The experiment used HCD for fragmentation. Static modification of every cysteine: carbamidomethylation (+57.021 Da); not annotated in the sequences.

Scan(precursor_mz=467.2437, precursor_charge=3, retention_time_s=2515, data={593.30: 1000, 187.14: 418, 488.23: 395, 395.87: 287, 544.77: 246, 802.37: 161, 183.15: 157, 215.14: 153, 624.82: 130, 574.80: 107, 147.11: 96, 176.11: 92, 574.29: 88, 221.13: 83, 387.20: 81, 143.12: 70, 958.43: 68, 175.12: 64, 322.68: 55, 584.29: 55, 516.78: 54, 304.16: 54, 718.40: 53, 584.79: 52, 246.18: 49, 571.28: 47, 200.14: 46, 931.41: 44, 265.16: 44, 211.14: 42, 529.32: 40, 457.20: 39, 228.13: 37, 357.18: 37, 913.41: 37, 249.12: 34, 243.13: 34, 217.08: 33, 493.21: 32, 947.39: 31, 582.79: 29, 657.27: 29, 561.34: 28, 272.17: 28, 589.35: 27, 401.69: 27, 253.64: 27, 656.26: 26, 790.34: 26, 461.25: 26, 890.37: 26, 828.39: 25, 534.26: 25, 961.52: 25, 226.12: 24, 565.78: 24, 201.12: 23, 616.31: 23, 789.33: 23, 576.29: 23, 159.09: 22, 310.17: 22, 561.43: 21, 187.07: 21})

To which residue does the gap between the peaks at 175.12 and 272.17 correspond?
Gap of 97.05 observed, consistent with residue mass 97.05 for proline (P).

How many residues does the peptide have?
It contains 12 residues.

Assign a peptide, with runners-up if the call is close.
TLPISDEDRTPR (confident, 99%)

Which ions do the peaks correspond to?
175.12 y1; 183.15 int LP-CO; 187.14 a2; 201.12 int IS; 211.14 int LP; 215.14 b2; 265.16 y4^2; 272.17 y2; 322.68 y5^2; 387.20 y6^2; 395.87 y10^3; 488.23 y8^2; 529.32 y4; 544.77 y9^2; 584.29 y10-H2O^2; 584.79 y10-NH3^2; 593.30 y10^2; 657.27 int PISDED; 958.43 y8-NH3